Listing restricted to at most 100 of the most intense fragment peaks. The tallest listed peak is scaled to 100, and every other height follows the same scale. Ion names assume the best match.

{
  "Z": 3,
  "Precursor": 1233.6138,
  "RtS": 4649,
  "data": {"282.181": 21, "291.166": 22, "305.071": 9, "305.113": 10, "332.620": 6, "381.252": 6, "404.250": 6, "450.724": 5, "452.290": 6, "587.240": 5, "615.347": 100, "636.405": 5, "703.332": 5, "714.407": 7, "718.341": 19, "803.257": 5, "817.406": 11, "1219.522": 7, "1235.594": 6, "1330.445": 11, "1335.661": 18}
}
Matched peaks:
- 282.181: int PLA
- 291.166: y3
- 381.252: int PLAV
- 404.250: y4
- 452.290: int PLAVA
- 587.240: b5-H2O
- 615.347: y6
- 718.341: b6
- 817.406: b7
- 1335.661: y13
Leading candidate: NPETYIVESDASSATYPLAVAAITGTTC[Carbamidomethyl]TVPNIGSK
Posterior probability: 0.60
Observed mass: 3697.820 Da

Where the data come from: The sample is from Sordaria macrospora. Sample conditions: genotype: wild type; medium: SWG medium. Cleavage enzyme: trypsin. Acquired on Q Exactive HF with HCD.